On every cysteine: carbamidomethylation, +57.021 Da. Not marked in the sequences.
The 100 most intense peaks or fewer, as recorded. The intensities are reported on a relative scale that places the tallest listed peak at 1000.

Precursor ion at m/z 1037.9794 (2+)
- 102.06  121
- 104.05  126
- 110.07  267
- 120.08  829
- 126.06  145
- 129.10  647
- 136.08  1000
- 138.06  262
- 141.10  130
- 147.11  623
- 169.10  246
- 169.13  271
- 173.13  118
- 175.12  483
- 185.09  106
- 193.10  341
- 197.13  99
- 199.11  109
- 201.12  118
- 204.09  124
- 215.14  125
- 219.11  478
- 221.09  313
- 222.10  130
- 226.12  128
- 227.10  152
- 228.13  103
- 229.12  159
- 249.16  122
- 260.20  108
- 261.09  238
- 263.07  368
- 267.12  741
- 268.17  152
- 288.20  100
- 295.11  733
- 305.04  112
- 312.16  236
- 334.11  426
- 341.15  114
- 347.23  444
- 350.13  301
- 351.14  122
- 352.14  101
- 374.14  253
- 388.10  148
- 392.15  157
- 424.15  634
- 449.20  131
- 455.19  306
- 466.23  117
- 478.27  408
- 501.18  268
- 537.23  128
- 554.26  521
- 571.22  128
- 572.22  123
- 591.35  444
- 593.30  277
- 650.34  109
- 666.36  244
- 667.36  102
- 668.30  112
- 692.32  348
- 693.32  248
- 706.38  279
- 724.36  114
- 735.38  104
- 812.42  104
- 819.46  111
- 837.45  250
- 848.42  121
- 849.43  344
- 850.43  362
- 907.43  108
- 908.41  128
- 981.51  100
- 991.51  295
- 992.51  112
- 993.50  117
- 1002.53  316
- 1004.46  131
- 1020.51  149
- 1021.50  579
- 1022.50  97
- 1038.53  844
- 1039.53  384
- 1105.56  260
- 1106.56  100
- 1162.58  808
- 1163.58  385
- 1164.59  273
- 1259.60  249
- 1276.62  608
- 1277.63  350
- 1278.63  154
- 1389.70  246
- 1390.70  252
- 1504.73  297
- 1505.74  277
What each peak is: [(147.11, "y1"), (260.20, "y2"), (347.23, "y3"), (478.27, "y4"), (591.35, "y5"), (706.38, "y6"), (819.46, "y7"), (991.51, "y9"), (1105.56, "y10"), (1162.58, "y11"), (1276.62, "y12"), (1389.70, "y13"), (1504.73, "y14"), (295.11, "b2"), (424.15, "b3"), (571.22, "b4"), (129.10, "y1-H2O"), (1259.60, "y12-NH3"), (267.12, "a2"), (374.14, "int EFD-H2O"), (392.15, "int EFD"), (102.06, "imm E"), (104.05, "imm M"), (120.08, "imm F"), (136.08, "imm Y"), (992.51, "y9+i"), (1106.56, "y10+i"), (1163.58, "y11+i"), (1164.59, "y11+2i"), (1277.63, "y12+i"), (1278.63, "y12+2i"), (1390.70, "y13+i"), (1505.74, "y14+i")]
Possible peptides: {"YMEFDLNGNGDIDIMSLK": "confident, 99%"}
Modified residues: none | Chemical formula: C90H139N21O31S2 | Calculated monoisotopic mass: 2073.9387 Da | Precursor mass error: +2.7 ppm | Bonds covered: 15 of 17 | Residues the ladder does not order: Y1-M2, G10-D11

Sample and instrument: Source species: Homo sapiens. Sample conditions: material: kidney tissue; method: LC-MS/MS, Q Exactive HF. Proteolytic enzyme: trypsin. How were the ions fragmented? By HCD.